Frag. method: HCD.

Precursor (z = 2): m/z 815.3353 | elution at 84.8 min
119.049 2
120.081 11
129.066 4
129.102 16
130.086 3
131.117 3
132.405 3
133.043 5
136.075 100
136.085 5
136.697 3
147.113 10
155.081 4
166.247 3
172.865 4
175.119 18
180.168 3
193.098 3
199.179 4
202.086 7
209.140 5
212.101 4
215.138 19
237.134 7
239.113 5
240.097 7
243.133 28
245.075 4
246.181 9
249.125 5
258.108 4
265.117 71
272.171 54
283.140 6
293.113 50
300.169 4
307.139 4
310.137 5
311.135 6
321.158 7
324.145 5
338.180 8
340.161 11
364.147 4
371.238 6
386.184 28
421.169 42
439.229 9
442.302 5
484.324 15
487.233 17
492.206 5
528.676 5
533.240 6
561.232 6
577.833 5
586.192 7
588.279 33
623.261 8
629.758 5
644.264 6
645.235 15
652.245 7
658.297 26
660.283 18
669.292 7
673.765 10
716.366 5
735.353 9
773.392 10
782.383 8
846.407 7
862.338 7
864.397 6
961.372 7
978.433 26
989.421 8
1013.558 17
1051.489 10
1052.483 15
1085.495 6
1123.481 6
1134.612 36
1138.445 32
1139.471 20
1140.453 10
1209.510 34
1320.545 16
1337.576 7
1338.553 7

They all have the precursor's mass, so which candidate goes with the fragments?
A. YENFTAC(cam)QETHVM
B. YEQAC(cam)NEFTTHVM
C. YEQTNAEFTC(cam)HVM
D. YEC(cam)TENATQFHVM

Best fit: B
Matched b and y ions: 6 for A, 15 for B, 7 for C and 5 for D.

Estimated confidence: 99%
Matched peaks: 120.081 -> imm F, 133.043 -> imm C(cam), 136.075 -> imm Y, 209.140 -> int(HV-CO), 237.134 -> int(HV), 239.113 -> int(TH), 240.097 -> int(EQ-H2O), 249.125 -> y(2), 258.108 -> int(EQ), 265.117 -> a(2), 293.113 -> b(2), 338.180 -> int(THV), 340.161 -> int(TTH), 386.184 -> y(3), 421.169 -> b(3), 439.229 -> int(TTHV), 487.233 -> y(4), 492.206 -> b(4), 561.232 -> y(9)-NH3²⁺, 588.279 -> y(5), 652.245 -> b(5), 660.283 -> y(11)-H2O²⁺, 669.292 -> y(11)²⁺, 735.353 -> y(6), 864.397 -> y(7), 978.433 -> y(8), 1138.445 -> y(9), 1209.510 -> y(10), 1320.545 -> y(11)-NH3, 1337.576 -> y(11)